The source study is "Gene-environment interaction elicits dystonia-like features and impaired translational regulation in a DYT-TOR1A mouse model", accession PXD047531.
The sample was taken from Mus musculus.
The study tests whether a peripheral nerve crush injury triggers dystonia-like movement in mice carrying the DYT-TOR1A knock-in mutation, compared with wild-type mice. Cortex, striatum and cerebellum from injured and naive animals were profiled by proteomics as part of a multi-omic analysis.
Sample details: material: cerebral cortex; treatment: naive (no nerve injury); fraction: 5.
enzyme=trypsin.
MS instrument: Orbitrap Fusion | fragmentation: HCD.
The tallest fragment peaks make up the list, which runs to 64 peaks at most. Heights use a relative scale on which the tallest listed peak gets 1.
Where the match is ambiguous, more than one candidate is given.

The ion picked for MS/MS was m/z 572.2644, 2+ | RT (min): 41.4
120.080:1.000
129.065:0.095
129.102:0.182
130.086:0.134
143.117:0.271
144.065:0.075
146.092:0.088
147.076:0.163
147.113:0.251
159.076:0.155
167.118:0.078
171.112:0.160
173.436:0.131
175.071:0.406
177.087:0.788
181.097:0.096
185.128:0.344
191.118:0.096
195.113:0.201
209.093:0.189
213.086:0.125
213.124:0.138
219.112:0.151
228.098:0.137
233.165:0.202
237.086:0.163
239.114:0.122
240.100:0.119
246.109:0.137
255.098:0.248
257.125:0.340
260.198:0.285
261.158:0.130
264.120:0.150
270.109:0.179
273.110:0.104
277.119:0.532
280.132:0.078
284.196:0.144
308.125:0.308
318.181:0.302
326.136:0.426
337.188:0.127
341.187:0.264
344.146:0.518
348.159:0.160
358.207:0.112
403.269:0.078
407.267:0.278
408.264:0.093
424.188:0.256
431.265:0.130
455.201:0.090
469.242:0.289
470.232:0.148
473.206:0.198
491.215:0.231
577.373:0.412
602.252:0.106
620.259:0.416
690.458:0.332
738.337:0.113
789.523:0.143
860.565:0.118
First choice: [+42.0106]-ETAFEFLSSA (prob. 90%)
PTMs: acetylation on the N-terminus
Precursor mass error: +0.9 ppm
Cleavages seen: 6 of 9
Taxon: Mus musculus
Residues the ladder does not order: E1-T2, F6-L7, S9-A10
Peak identities: 120.080: F immonium, 177.087: y2, 344.146: b3, 326.136: b3-H2O, 620.259: b5, 424.188: internal FEF, 255.098: b2-H2O, 491.215: b4, 473.206: b4-H2O, 348.159: internal AFE, 159.076: y2-H2O, 264.120: y3, 246.109: y3-H2O, 602.252: b5-H2O, 273.110: b2, 144.065: a1